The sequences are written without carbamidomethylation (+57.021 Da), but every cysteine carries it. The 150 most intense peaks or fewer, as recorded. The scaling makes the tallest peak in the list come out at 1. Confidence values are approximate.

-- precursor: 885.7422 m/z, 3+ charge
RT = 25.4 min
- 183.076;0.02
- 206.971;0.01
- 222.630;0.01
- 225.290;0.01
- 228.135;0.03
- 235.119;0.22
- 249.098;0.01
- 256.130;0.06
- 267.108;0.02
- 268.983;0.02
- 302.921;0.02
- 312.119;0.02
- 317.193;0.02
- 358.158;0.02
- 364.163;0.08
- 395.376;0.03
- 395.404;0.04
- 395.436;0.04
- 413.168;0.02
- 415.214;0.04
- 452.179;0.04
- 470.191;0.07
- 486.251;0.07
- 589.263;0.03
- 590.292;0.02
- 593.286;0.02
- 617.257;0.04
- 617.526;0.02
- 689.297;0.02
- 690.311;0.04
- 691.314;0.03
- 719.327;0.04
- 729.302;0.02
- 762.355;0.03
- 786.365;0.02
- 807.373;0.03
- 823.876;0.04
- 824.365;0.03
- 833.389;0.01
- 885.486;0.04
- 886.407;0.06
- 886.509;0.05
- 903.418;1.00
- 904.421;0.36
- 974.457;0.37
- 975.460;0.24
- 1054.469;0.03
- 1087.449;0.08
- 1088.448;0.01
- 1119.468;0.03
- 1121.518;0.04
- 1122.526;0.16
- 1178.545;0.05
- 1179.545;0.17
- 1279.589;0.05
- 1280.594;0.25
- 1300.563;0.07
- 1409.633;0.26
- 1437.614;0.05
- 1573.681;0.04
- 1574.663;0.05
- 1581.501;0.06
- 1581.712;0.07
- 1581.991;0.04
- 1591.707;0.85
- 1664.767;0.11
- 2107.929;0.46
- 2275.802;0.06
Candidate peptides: {"LAPHEPVSSYHHNVGEDNADAHMK": "strong"}
Theoretical neutral mass: 2654.1932 Da; Share of listed intensity explained: 18%; Bond coverage: 8 of 23; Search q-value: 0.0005; Protein match: Secondary thiamine-phosphate synthase enzyme (FUT82_06740, A0A0B7GQJ0); Protein positions: 70-93; Measured neutral mass: 2654.205 Da
Fragment ions:
415.21: y3
486.25: y4
786.37: y7
1087.45: y10
1300.56: y12
1437.61: y13
2107.93: y19
1054.47: y19++
824.37: y22+++
235.12: y4-NH3++
364.16: internal PHE
1088.45: y10 isotope

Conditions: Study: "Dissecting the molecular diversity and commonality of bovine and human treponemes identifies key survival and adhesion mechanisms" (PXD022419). Recorded for this sample: organism: Treponema phagedenis; material: cell pellet. Proteolysis: trypsin. MS instrument: Q Exactive.